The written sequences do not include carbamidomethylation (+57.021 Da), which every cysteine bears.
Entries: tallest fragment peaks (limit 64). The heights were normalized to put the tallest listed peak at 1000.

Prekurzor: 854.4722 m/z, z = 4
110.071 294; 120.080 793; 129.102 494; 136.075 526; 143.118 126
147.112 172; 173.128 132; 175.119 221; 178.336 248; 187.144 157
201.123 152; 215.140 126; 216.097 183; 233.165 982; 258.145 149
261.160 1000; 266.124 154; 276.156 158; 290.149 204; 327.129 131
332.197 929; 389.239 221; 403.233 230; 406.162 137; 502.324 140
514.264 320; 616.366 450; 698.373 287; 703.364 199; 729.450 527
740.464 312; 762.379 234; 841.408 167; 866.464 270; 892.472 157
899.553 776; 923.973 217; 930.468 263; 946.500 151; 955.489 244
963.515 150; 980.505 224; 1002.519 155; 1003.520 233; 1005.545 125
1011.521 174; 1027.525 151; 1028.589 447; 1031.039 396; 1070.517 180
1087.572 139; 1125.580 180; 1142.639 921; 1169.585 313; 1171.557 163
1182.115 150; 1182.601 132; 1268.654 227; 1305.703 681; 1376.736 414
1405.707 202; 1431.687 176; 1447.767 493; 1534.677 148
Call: KIVLATNIAETSITINDIVHVVDSGLHKEER
Chance of being right: 0.90
Modified residues: none | Theoretical neutral mass: 3413.8518 Da | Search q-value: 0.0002 | Order taken from the database: K1-T6, I8-S12, N16-V19, S24-E30
Assigned peaks:
175.12 → y_1
955.49 → y_8
1070.52 → y_9
1169.59 → y_10
1268.65 → y_11
1405.71 → y_12
703.36 → y_12^2
923.97 → y_16^2
980.51 → y_17^2
1031.04 → y_18^2
1087.57 → y_19^2
892.47 → y_24^3
930.47 → y_25^3
740.46 → b_7
110.07 → immonium H
Another precursor seems to contribute: LFAAYNEGIINLLEK [z=2] - y_1 147.11, b_2 261.16, y_2 276.16, b_3 332.20, y_3 389.24, b_4 403.23, y_4 502.32, y_5 616.37, y_6 729.45, y_8 899.55, y_9 1028.59, y_10 1142.64, y_11 1305.70, y_12 1376.74, y_13 1447.77

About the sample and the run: The biological source of the sample is Homo sapiens. The study asks which human proteins physically associate with Amuc_2172, a GCN5-related acetyltransferase from Akkermansia muciniphila that acts as a histone lactylation transferase. HEK293T cells expressing Flag-tagged Amuc_2172 or a control vector were subjected to anti-Flag immunoprecipitation, and the co-purified proteins were identified by LC-MS/MS. Cleaved with trypsin. Measured on Orbitrap Fusion Lumos (HCD).